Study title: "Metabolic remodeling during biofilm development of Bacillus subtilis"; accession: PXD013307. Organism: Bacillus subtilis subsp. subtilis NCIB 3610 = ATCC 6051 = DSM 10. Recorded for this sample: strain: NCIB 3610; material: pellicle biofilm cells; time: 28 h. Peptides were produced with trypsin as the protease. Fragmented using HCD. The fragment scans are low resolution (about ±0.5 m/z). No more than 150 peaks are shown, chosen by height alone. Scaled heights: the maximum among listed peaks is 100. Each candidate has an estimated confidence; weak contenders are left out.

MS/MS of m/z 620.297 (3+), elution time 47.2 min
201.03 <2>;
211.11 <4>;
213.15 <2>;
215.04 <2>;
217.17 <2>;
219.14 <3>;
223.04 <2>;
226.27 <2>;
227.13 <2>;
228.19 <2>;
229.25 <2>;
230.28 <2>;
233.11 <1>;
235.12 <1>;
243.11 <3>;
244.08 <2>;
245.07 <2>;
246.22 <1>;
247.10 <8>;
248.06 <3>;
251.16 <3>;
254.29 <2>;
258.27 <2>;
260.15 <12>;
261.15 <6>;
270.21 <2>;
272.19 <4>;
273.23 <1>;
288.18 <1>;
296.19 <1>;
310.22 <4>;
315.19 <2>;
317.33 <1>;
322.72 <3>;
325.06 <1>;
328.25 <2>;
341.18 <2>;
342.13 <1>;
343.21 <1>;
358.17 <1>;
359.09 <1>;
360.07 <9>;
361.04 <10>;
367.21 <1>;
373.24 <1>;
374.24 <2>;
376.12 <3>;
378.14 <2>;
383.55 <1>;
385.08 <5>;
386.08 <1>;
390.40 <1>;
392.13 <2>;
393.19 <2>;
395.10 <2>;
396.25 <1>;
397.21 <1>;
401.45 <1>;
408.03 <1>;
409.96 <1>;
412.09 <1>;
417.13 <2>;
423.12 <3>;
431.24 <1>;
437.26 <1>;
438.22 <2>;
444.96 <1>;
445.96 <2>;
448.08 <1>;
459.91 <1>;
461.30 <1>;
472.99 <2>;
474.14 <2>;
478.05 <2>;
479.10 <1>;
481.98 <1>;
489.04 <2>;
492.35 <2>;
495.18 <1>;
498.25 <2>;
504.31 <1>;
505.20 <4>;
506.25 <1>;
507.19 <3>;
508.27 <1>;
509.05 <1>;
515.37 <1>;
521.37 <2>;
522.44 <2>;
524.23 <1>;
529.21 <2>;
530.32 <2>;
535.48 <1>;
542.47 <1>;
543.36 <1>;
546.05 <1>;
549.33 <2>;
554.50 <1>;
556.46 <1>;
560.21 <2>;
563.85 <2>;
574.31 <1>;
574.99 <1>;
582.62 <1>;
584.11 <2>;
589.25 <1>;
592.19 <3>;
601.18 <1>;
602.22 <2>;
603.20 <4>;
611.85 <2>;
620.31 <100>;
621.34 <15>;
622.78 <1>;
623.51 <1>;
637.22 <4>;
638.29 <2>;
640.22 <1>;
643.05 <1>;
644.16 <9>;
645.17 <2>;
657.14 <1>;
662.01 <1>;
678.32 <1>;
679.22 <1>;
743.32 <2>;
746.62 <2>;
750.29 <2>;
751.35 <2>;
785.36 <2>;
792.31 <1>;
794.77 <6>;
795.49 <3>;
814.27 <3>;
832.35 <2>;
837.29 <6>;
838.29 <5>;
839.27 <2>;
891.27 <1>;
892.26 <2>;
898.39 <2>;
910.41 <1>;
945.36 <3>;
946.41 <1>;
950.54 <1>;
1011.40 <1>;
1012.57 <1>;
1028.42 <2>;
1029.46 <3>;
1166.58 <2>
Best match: YGEQNSETISLDEFVK
Confidence: 90%
Mods: none | Calculated monoisotopic mass: 1857.8632 Da | Intensity explained: 5% | Source protein: Threonine--tRNA ligase 1 (thrS, P18255) | Location: 620-635 | Organism: Bacillus subtilis | Neutral mass: 1857.869 Da | Residues the ladder does not order: Y1-Q4, S6-T8, D12-K16
Annotation: y7 (837.29) | y5 (637.22) | b5 (592.19) | b11^2 (611.85) | y6 (750.29) | b4 (478.05) | y5 M+1 (638.29) | y8 (950.54)